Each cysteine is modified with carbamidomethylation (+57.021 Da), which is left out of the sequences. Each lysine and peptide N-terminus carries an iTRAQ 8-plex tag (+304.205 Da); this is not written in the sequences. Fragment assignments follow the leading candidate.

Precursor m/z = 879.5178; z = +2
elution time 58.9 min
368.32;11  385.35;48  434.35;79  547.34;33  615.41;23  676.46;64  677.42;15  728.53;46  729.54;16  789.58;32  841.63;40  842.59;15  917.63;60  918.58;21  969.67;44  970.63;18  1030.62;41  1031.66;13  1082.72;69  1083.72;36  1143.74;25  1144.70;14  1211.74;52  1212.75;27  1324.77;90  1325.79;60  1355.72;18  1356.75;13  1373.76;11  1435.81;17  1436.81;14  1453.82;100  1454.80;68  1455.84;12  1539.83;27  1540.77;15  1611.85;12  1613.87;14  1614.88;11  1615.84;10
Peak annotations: 385.35: y3; 615.41: y5; 728.53: y6; 841.63: y7; 969.67: y8; 1082.72: y9; 1211.74: y10; 1324.77: y11; 434.35: b1; 547.34: b2; 676.46: b3; 789.58: b4; 917.63: b5; 1030.62: b6; 1143.74: b7; 1373.76: b9; 368.32: y3-17; 677.42: b3 isotope; 729.54: y6 isotope; 842.59: y7 isotope; 918.58: b5 isotope; 970.63: y8 isotope; 1031.66: b6 isotope; 1083.72: y9 isotope; 1144.70: b7 isotope; 1212.75: y10 isotope; 1325.79: y11 isotope
Assignment: ELELQILTEPIR - 99%
Modified residues: only the fixed ones | Formula: C72[13C]7H136N19[15N]O24 | Matched intensity: 75% | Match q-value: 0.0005 | From protein: Rho guanine nucleotide exchange factor 7 (Arhgef7, O55043) | Position in protein: 278-289 | Observed mass: 1757.021 Da | Stretches of unproven order: T8-E9, P10-R12

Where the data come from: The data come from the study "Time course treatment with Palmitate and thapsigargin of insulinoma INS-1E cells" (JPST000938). The biological source of the sample is Rattus rattus. Sample conditions: material: INS-1E insulinoma cells; strain: INS-1E. Digestion protease: trypsin. For these measurements the instrument was LTQ Orbitrap Velos and fragmentation was done by CID. Low-resolution MS/MS; allow 0.5 m/z on fragment masses.